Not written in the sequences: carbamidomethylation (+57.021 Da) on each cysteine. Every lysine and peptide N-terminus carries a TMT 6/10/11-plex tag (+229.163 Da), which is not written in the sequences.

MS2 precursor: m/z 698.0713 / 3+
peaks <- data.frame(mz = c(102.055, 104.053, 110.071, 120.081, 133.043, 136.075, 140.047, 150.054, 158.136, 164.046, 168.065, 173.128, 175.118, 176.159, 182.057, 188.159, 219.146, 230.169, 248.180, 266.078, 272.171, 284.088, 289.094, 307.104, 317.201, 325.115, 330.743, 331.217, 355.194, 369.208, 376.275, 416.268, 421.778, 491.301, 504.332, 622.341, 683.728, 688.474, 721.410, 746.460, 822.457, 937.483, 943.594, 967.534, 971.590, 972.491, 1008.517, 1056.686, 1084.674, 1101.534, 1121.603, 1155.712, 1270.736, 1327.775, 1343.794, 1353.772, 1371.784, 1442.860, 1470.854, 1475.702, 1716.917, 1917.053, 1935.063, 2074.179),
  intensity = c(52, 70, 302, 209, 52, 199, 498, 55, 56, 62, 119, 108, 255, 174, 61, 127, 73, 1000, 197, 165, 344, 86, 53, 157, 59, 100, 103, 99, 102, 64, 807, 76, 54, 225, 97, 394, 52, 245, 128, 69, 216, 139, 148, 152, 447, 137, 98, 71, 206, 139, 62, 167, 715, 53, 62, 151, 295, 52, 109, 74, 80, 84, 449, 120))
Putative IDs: {"TKPGQ(deam)LADTVMDK": "secure, 99%"}
Modifications: deamidation on Q5; Mass error: +3.2 ppm; Share of listed intensity explained: 53%; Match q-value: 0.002; From protein: VWFA domain-containing protein (NEMVEDRAFT_v1g207953, A7S7E3); Protein's organism: Nematostella vectensis; Precursor neutral mass: 2091.192 Da
What each peak is:
376.28,y1
491.30,y2
622.34,y3
721.41,y4
822.46,y5
937.48,y6
1008.52,y7
1121.60,y8
331.22,b1
688.47,b2
421.78,b4²⁺
971.59,b5
1084.67,b6
1155.71,b7
1270.74,b8
1371.78,b9
1470.85,b10
1716.92,b12
1353.77,b9-H2O
943.59,a5
1056.69,a6
1343.79,a9
1442.86,a10
104.05,imm(M)
230.17,cleaved tag

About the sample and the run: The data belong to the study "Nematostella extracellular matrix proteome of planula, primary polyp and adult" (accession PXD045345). Organism: Nematostella vectensis. Recorded for this sample: material: decellularized mesoglea (extracellular matrix). Peptides were generated by digestion with trypsin. Acquisition was done on Q Exactive.